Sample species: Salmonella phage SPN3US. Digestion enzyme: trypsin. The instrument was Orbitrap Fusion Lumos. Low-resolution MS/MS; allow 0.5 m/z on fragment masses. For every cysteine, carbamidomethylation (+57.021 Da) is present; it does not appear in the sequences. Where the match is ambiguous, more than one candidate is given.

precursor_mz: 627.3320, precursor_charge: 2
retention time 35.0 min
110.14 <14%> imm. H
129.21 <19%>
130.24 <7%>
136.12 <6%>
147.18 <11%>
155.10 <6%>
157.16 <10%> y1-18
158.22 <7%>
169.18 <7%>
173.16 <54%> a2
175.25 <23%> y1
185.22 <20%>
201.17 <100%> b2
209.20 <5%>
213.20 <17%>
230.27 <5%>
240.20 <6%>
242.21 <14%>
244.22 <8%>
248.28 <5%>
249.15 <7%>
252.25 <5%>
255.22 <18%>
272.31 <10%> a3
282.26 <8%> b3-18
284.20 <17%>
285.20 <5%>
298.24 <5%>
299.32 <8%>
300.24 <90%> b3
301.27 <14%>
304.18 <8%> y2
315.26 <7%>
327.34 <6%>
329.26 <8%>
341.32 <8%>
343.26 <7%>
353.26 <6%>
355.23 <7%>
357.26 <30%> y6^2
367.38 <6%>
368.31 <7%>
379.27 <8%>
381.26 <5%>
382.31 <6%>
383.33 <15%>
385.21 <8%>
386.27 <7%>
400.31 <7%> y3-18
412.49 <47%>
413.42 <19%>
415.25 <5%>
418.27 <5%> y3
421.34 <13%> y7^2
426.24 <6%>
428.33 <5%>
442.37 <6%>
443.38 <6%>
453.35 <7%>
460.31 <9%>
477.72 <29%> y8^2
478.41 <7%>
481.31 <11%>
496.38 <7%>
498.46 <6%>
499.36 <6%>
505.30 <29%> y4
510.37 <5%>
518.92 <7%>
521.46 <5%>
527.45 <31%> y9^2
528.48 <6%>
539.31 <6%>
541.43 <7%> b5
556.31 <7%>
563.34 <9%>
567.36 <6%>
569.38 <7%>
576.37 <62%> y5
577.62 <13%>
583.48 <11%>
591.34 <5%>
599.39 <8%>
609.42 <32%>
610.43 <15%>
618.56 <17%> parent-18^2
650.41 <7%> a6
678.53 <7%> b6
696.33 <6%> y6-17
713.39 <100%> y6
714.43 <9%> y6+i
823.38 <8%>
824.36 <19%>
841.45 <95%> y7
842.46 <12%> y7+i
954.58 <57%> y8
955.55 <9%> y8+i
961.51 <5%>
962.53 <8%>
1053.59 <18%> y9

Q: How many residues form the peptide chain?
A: 11 residues.

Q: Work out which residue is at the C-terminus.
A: R (arginine).

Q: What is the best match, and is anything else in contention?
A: SLVIQHASNER
ID confidence: almost certain, 99%

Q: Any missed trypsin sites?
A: Count: 0.

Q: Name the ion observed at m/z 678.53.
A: What appears at m/z 678.53 is b6, namely the first 6 residues (SLVIQH), charge 1+.